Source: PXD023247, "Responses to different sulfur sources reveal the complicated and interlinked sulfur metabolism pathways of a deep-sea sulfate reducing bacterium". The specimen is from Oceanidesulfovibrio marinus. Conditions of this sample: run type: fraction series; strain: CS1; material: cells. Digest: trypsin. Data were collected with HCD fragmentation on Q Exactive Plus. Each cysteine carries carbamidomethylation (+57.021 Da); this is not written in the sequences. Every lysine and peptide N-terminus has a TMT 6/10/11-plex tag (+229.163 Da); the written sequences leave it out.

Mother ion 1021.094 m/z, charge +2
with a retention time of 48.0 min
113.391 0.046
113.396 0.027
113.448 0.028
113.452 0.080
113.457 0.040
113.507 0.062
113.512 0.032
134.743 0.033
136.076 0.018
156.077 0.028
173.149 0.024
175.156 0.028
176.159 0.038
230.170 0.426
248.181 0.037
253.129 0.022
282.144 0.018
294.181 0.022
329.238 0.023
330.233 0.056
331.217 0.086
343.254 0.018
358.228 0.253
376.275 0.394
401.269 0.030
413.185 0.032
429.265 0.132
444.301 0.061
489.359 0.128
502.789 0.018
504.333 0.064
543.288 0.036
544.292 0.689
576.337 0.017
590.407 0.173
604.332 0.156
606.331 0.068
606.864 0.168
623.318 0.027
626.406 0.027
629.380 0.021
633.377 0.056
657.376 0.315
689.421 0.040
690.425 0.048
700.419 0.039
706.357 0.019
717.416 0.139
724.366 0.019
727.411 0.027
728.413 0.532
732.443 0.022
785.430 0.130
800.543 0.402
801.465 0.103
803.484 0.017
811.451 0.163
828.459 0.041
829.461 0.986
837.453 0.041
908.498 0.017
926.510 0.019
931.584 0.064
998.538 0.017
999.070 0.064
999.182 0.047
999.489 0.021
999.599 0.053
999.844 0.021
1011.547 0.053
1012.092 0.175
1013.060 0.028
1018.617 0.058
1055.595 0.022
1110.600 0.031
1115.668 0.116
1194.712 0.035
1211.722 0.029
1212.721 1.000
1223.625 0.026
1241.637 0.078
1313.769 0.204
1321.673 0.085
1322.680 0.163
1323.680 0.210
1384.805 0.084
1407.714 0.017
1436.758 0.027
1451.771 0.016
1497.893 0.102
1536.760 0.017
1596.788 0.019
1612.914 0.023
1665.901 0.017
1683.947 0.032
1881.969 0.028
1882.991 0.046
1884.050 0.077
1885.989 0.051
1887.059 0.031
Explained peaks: 376.275 = y1 +K; 489.359 = y2 +L; 590.407 = y3 +T; 800.543 = y5 +PL; 931.584 = y6 +M; 1018.617 = y7 +S; 1115.668 = y8 +P; 1212.721 = y9 +P; 606.864 = y9++; 1313.769 = y10 +T; 1384.805 = y11 +A; 1497.893 = y12 +L; 1612.914 = y13 +D; 1683.947 = y14 +A; 358.228 = b1 +Q; 429.265 = b2 +A; 544.292 = b3 +D; 657.376 = b4 +L; 728.413 = b5 +A; 829.461 = b6 +T; 926.510 = b7 +P; 1110.600 = b9 +PS; 1241.637 = b10 +M; 1451.771 = b12 +PL; 1665.901 = b14 +TL; 1194.712 = y9-H2O; 811.451 = b6-H2O; 908.498 = b7-H2O; 1223.625 = b10-H2O; 1321.673 = b11-NH3; 330.233 = a1; 401.269 = a2; 629.380 = a4; 700.419 = a5; 801.465 = a6; 1012.092 = parent-H2O++; 282.144 = PPS internal; 413.185 = PPSM internal; 623.318 = PPSMPL internal; 230.170 = tag ion
Peptide candidates:
1. QADLATPPSMPLTLK, firm
Molecular formula: C86[13C]8H159N19[15N]2O26S
Monoisotopic mass: 2040.1695 Da
Cleavages seen: 13 of 14
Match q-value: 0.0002
Neutral mass: 2040.173 Da
Apparently also in the isolation window: TLCIPCFNAVEQK/2 at m/z 1019.55, with 444.301 = b2; 504.333 = y2; 604.332 = b3; 633.377 = y3; 717.416 = b4; 732.443 = y4; 803.484 = y5